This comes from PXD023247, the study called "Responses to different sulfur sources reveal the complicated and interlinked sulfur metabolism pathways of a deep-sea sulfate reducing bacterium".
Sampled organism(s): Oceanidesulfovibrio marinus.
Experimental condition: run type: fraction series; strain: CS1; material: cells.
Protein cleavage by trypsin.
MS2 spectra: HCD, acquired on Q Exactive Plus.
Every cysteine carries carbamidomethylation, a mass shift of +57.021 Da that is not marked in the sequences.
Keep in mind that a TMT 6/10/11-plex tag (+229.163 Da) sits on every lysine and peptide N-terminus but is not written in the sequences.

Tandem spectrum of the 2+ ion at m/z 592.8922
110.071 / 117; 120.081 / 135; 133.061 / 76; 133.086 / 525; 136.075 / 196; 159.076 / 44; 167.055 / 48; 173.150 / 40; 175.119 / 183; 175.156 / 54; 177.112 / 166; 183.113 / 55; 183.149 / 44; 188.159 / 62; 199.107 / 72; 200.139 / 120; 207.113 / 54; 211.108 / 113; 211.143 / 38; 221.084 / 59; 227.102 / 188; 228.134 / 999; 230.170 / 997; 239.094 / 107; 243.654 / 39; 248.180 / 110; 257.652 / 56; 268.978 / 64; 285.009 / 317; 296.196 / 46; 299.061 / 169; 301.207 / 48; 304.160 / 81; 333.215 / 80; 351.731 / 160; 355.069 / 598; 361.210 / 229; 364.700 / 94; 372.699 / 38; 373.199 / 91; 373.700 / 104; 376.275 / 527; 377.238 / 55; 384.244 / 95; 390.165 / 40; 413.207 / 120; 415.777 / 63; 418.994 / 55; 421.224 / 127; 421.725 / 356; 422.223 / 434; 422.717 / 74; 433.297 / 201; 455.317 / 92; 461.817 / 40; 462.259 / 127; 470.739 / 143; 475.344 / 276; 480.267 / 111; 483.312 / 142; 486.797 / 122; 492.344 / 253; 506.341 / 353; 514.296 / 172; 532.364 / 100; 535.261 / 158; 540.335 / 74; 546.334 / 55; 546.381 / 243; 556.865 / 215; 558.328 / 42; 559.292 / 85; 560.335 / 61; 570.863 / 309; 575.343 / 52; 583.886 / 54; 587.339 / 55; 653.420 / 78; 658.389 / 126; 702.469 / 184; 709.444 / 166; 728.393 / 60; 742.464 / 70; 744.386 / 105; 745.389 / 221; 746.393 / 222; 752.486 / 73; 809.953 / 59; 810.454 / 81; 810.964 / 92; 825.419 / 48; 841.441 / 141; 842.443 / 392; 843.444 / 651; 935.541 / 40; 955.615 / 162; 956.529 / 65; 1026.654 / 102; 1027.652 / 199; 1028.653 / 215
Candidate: PGVGLVGK (prob. 0.75); anything else (prob. 0.25)
Observed mass: 1183.770 Da
Matched peaks:
mz,ion
230.170,cleaved tag
376.275,y1+
384.244,b2+
433.297,y2+
455.317,a3+
483.312,b3+
532.364,y3+
540.335,b4+
583.886,precursor-H2O++
653.420,b5+
702.469,y5+
752.486,b6+